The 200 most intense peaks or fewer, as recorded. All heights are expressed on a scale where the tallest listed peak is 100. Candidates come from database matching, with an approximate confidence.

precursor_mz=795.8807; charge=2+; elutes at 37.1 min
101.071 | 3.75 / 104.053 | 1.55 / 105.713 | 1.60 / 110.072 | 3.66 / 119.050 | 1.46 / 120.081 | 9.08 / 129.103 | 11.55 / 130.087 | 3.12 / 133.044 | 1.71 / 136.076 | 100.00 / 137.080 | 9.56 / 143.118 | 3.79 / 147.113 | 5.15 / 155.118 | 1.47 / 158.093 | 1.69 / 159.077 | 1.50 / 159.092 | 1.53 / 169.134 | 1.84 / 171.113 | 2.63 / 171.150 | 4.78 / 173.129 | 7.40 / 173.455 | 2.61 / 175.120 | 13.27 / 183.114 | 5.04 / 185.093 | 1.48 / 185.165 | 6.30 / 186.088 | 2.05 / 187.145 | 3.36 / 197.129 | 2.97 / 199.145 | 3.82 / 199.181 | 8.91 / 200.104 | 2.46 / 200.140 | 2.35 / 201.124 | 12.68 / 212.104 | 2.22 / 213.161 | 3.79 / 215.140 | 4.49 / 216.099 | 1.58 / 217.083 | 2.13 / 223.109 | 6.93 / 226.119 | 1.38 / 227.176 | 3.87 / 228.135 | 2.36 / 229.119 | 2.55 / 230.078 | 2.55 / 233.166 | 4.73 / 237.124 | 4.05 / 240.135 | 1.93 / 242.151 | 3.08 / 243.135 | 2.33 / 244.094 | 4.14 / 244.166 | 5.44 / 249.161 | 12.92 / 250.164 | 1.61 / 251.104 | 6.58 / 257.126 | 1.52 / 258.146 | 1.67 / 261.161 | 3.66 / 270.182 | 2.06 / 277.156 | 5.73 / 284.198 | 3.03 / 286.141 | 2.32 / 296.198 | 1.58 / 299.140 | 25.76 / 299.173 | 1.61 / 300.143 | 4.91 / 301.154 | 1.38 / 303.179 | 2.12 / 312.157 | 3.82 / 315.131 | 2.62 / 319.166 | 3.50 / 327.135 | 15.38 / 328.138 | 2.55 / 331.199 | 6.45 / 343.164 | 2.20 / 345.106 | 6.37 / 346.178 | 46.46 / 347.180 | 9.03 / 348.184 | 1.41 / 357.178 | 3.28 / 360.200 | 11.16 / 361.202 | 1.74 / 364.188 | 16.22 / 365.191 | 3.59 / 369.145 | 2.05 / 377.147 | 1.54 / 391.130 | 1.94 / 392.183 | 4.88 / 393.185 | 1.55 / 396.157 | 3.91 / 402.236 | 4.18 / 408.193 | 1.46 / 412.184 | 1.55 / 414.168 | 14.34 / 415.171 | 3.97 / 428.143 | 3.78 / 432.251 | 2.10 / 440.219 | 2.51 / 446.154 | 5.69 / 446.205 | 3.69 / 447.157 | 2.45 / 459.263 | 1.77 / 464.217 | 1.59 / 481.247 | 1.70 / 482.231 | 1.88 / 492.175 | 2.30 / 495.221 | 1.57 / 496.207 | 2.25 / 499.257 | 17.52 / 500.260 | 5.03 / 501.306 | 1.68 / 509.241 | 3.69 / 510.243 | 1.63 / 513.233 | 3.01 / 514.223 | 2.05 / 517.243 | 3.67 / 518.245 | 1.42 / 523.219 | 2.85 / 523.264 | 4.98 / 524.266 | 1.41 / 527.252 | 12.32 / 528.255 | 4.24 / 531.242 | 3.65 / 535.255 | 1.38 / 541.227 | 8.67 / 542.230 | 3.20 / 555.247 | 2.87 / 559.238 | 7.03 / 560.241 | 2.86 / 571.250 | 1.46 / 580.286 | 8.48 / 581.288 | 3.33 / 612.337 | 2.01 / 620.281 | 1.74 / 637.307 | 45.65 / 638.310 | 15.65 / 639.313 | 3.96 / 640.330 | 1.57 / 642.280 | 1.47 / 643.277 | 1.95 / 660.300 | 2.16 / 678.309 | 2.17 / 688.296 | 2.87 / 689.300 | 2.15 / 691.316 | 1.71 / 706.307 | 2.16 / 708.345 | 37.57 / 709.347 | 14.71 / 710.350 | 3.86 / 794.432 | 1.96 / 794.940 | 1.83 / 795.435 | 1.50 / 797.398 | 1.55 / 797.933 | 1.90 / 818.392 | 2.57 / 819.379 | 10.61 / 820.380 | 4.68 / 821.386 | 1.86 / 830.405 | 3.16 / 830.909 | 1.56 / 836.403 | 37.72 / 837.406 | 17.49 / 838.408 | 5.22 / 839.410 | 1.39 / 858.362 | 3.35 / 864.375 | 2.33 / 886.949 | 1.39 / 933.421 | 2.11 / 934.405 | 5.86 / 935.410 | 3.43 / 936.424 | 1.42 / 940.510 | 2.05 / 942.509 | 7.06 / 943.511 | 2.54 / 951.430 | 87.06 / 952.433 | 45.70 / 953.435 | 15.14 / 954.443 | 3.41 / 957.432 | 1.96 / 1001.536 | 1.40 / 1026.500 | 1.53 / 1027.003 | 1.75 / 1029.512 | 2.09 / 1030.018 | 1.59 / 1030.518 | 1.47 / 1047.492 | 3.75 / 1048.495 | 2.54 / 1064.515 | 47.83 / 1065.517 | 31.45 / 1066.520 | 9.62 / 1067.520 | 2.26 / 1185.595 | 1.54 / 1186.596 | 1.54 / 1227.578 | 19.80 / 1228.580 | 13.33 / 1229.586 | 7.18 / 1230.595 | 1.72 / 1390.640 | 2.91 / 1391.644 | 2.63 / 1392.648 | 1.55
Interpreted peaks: imm(Q) = 101.071, imm(Y) = 136.076, imm(Y) iso1 = 137.080, y1-NH3 = 158.093, a2 = 173.129, y1 = 175.120, b2-H2O = 183.114, internal GQ = 186.088, internal QA = 200.104, b2 = 201.124, internal DQ-CO = 216.099, internal SY-CO = 223.109, internal ID = 229.119, internal DQ = 244.094, internal YI-CO = 249.161, internal YI-CO iso1 = 250.164, internal SY = 251.104, internal QAG = 257.126, internal YI = 277.156, internal YY-CO = 299.140, internal YY-CO iso1 = 300.143, y2 = 303.179, internal DQA = 315.131, internal YY = 327.135, internal YY iso1 = 328.138, b3-H2O = 346.178, b3-H2O iso1 = 347.180, b3-H2O iso2 = 348.184, internal IDQ = 357.178, y3 = 360.200, y3 iso1 = 361.202, b3 = 364.188, b3 iso1 = 365.191, internal YID = 392.183, internal YID iso1 = 393.185, internal SYY-H2O = 396.157, internal SYY = 414.168, internal SYY iso1 = 415.171, internal YYI = 440.219, a4 = 499.257, a4 iso1 = 500.260, b4-H2O = 509.241, b4-H2O iso1 = 510.243, y4 = 523.264, y4 iso1 = 524.266, b4 = 527.252, b4 iso1 = 528.255, internal YYID = 555.247, y5 = 580.286, y5 iso1 = 581.288, a5 = 612.337, y6-NH3 = 620.281, y6 = 637.307, y6 iso1 = 638.310, y6 iso2 = 639.313, b5 = 640.330, y7-NH3 = 691.316, y7 = 708.345, y7 iso1 = 709.347, y7 iso2 = 710.350, y8-NH3 = 819.379, y8-NH3 iso1 = 820.380, y8-NH3 iso2 = 821.386, y8 = 836.403, y8 iso1 = 837.406, y8 iso2 = 838.408, y8 iso3 = 839.410, y9-H2O = 933.421, y9-NH3 = 934.405, y9-NH3 iso1 = 935.410, y9 = 951.430, y9 iso1 = 952.433, y9 iso2 = 953.435, y9 iso3 = 954.443, y10-NH3 = 1047.492, y10-NH3 iso1 = 1048.495, y10 = 1064.515, y10 iso1 = 1065.517, y10 iso2 = 1066.520, y10 iso3 = 1067.520, y11 = 1227.578, y11 iso1 = 1228.580, y11 iso2 = 1229.586, y11 iso3 = 1230.595, y12 = 1390.640, y12 iso1 = 1391.644, y12 iso2 = 1392.648
Suggested sequence: LSYYIDQAGGYGQR
Match confidence: very high, 99%
Modifications: none
Monoisotopic mass: 1589.7474 Da
Mass error: -0.4 ppm
Intensity explained: 75%
Bonds covered: 12 of 13
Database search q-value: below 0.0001
Observed mass: 1589.747 Da

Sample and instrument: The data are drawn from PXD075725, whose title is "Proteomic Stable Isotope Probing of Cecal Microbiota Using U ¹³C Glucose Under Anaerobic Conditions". The sample: organism: mouse cecal microbiota; treatment: 100% U-13C glucose labelling; medium: deoxygenated M9 medium with 0.3 g/L sodium thioglycolate; setting: anaerobic incubation. The protease here was trypsin. Spectra were acquired by HCD fragmentation; the instrument was Orbitrap Fusion Lumos.